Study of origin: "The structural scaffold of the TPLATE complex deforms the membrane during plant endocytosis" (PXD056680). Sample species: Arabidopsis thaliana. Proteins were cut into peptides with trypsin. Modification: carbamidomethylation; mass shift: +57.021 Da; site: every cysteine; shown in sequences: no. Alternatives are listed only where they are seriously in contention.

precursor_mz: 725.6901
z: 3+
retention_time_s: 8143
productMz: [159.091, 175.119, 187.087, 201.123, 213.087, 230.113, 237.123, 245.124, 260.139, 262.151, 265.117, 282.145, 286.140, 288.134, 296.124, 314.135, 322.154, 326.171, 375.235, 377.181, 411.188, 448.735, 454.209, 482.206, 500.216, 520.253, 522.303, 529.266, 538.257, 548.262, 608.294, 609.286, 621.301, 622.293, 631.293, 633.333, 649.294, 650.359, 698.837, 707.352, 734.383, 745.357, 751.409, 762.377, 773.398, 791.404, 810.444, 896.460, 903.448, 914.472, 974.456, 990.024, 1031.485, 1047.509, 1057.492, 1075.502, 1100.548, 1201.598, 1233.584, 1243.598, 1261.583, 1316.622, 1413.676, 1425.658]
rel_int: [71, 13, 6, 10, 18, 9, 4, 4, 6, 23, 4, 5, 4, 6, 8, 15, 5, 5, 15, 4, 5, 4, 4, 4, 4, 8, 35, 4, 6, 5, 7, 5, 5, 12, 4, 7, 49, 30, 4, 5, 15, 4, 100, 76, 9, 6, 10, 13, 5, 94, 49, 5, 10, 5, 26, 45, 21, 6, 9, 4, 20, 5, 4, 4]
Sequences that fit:
1) SRFEELPDTWYTQFISR (0.99)
Elemental formula: C100H143N25O30
Calculated mass: 2174.0433 Da
Precursor mass error: +2.4 ppm
Cleavages seen: 13 of 16
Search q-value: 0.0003
Residues whose order the peaks leave open: S1-E4
Ions assigned: 175.119 = y1, 262.151 = y2, 375.235 = y3, 522.303 = y4, 650.359 = y5, 751.409 = y6, 914.472 = y7, 1100.548 = y8, 1201.598 = y9, 1316.622 = y10, 1413.676 = y11, 520.253 = b4, 649.294 = b5, 762.377 = b6, 974.456 = b8, 1075.502 = b9, 538.257 = b9^2+, 1261.583 = b10, 631.293 = b10^2+, 245.124 = y2-NH3, 633.333 = y5-NH3, 734.383 = y6-NH3, 896.460 = y7-H2O, 448.735 = y7-H2O^2+, 745.357 = b6-NH3, 1057.492 = b9-H2O, 622.293 = b10-H2O^2+, 621.301 = a5, 1047.509 = a9, 1233.584 = a10, 201.123 = int IS, 213.087 = int PD, 230.113 = int TQ, 237.123 = int YT-CO, 260.139 = int TW-CO, 265.117 = int YT, 288.134 = int TW, 296.124 = int PDT-H2O, 314.135 = int PDT, 326.171 = int LPD, 377.181 = int TQF, 500.216 = int PDTW, 159.091 = Imm-W